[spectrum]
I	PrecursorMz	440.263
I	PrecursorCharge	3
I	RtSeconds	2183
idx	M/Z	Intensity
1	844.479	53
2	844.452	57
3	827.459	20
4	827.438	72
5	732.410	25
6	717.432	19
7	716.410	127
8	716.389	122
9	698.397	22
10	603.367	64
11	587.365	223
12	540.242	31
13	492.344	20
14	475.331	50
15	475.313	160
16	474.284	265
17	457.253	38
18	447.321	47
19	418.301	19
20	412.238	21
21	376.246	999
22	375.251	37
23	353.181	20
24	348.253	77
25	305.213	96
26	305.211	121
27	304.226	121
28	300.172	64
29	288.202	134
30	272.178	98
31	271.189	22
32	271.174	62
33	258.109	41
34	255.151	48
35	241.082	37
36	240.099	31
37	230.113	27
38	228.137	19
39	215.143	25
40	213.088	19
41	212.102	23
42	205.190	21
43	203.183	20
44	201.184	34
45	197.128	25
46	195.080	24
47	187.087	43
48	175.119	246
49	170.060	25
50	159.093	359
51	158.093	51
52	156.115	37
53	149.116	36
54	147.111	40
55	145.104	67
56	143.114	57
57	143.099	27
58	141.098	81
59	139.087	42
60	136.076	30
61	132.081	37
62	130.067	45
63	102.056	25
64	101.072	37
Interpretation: (itraq8)-AVQELWLR
Reliability: 0.99
Not ruled out: none in contention
Formula: C54[13C]7H99N16[15N]O15
Theoretical neutral mass: 1317.7712 Da
Matched intensity: 66%
Backbone bonds with an ion: 7 of 7
Organism: Felis catus
Observed mass: 1317.767 Da
Order taken from the database: none
Peaks accounted for: 175.119 -> y1, 288.202 -> y2, 474.284 -> y3, 587.365 -> y4, 716.410 -> y5, 844.479 -> y6, 376.246 -> b1, 475.313 -> b2, 603.367 -> b3, 732.410 -> b4, 158.093 -> y1-NH3, 271.174 -> y2-NH3, 457.253 -> y3-NH3, 698.397 -> y5-H2O, 827.438 -> y6-NH3, 348.253 -> a1, 447.321 -> a2, 230.113 -> internal QE-CO, 240.099 -> internal QE-H2O, 258.109 -> internal QE, 300.172 -> internal LW, 159.093 -> W immonium, 305.213 -> whole tag

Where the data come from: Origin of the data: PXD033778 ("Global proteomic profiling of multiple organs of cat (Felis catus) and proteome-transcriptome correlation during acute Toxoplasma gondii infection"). Species sampled: Felis catus. Experimental condition: time: 7 days post-infection. The protease used was trypsin. What were the spectra measured on? TripleTOF 5600.